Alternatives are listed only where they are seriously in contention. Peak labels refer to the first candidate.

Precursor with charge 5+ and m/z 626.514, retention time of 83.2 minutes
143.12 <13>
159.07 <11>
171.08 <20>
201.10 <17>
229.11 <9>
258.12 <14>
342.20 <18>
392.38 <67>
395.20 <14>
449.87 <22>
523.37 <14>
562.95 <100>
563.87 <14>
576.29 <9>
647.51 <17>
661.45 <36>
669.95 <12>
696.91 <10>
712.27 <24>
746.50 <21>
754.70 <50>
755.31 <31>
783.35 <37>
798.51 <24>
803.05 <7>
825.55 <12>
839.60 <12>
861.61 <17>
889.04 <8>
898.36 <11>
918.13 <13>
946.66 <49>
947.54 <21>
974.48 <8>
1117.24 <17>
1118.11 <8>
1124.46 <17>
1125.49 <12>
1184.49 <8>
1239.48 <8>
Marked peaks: -
Top hit: not identified
Neutral mass: 3127.534 Da

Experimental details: Protein digestion was performed with trypsin. Instrument and fragmentation method: Orbitrap Fusion, HCD. Low-resolution MS/MS; allow 0.5 m/z on fragment masses.